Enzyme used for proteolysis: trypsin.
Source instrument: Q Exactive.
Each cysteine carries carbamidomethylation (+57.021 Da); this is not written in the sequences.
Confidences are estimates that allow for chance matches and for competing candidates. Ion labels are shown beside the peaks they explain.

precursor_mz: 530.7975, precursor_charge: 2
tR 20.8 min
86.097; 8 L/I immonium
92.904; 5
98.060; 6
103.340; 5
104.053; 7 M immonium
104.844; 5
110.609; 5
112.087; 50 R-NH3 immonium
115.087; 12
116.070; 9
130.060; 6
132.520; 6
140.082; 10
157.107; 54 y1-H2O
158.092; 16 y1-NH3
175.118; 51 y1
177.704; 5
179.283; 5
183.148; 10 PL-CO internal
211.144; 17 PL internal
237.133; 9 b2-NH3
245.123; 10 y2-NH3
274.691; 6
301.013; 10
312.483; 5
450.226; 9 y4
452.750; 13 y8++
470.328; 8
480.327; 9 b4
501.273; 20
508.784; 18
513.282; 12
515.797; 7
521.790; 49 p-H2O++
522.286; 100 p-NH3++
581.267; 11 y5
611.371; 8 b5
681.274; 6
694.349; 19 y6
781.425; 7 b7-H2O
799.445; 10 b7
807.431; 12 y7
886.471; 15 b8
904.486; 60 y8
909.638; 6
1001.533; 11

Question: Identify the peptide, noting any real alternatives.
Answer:
1) RPLLMSTSR: 99%

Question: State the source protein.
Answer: Adenosyl-chloride synthase (NITMOv2_3319, A0A0K2GGF8), residues 82 to 90.

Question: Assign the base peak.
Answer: The peak at m/z 522.286 is the ion p-NH3++, which here means the whole peptide after loss of ammonia.

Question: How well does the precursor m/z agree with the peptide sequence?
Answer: We calculate m/z 530.8002, so the error is -5.1 ppm.